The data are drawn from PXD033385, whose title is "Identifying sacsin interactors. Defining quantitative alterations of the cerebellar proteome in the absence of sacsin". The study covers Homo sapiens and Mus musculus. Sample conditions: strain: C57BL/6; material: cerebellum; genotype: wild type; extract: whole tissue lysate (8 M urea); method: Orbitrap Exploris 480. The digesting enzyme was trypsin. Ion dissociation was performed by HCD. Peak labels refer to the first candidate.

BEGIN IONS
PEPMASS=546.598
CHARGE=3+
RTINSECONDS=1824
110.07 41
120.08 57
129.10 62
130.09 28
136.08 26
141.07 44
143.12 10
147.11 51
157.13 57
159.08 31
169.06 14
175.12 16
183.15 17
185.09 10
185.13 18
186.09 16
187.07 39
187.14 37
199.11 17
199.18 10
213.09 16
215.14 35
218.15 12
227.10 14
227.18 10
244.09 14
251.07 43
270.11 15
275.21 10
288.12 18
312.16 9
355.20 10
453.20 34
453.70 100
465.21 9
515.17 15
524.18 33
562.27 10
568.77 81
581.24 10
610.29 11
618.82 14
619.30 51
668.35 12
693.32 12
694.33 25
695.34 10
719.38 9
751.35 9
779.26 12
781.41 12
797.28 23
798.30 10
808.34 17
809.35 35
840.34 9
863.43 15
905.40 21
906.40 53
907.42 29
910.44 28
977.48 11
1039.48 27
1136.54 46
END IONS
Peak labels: {"y1+": 147.11, "y2+": 275.21, "y6+": 781.41, "y7+": 910.44, "y8+": 1039.48, "y9+": 1136.54, "y9++": 568.77, "y10++": 619.30, "b2+": 187.07, "b3+": 288.12, "y1-H2O+": 129.10, "y1-NH3+": 130.09, "y10-H2O++": 610.29, "b2-H2O+": 169.06, "b3-H2O+": 270.11, "a2+": 159.08, "F immonium": 120.08}
Top candidate: ADTLTPEECQQFKK (confidence 0.99)
Mods: none | Chemical formula: C70H112N18O25S | Calculated monoisotopic mass: 1636.7767 Da | Bonds covered: 9 of 13 | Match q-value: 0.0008 | Observed mass: 1636.772 Da | Residues the ladder does not order: A1-D2, C9-F12